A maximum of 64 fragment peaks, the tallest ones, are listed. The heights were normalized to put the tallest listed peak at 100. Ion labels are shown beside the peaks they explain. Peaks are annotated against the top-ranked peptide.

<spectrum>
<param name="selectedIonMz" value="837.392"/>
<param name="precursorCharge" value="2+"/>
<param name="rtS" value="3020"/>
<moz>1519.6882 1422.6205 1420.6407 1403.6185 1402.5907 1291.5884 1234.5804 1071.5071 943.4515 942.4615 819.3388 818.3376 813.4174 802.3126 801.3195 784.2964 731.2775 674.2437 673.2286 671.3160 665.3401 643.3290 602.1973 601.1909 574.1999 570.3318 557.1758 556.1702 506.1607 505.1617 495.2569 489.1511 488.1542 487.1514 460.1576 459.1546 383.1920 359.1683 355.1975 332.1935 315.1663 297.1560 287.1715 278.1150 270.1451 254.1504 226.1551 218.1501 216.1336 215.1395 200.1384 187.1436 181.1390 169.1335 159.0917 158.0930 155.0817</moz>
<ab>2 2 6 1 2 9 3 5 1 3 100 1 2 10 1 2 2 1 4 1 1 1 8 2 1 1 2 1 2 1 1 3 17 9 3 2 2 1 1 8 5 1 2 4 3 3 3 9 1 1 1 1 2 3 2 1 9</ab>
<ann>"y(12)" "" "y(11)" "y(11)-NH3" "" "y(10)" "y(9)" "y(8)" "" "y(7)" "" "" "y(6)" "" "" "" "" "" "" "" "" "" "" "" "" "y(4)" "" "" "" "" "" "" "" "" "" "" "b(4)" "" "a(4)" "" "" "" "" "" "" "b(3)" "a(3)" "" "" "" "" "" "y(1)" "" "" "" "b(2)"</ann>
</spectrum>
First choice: GPVEGYEENEEFLR[+6.0201]
Reliability: 99%
Share of listed intensity explained: 19% | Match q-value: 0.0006 | Protein: Multifunctional methyltransferase subunit TRM112-like protein (TRMT112, Q9UI30) | Residues: 69-82 | Neutral mass: 1672.769 Da | Residues the ladder does not order: G1-P2, N9-E10, E11-L13

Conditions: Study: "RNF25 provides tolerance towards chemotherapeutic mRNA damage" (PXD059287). Origin (species): Homo sapiens. Sample conditions: strain: HAP1; material: cells; dose: 5 µM; time: 4 hours; extract: diGly (ubiquitin remnant) peptide enrichment. Digestion protease: trypsin. These are HCD spectra acquired on Q Exactive Plus.